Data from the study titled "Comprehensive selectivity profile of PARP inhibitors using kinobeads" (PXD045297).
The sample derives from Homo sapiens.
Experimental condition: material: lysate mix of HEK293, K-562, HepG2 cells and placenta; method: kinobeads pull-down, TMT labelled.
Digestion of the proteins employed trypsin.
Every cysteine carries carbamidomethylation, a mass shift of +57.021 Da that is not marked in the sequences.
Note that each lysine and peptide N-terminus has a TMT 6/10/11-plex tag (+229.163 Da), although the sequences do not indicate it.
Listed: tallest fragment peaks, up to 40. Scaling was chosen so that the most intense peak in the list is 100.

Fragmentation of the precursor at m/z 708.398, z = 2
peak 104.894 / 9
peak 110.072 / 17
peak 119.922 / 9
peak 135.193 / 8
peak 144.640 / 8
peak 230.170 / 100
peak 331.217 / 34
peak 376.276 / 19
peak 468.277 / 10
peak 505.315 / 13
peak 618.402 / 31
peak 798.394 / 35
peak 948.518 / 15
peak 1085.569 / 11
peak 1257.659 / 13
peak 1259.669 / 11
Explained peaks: {"y(1) +K": 376.276, "y(2) +E": 505.315, "y(3) +I": 618.402, "y(6) +SQD": 948.518, "y(7) +H": 1085.569, "b(1) +T": 331.217, "b(2) +H": 468.277, "b(5) +SQD": 798.394, "H immonium": 110.072, "intact tag": 230.170}
Putative peptide: THSQDIEK, high
Formula: C55[13C]8H104N14[15N]2O20; Monoisotopic mass: 1414.7822 Da; Bond coverage: 5 of 7; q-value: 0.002; Taxon: Homo sapiens; Observed mass: 1414.781 Da; Order not shown by the fragments: S3-D5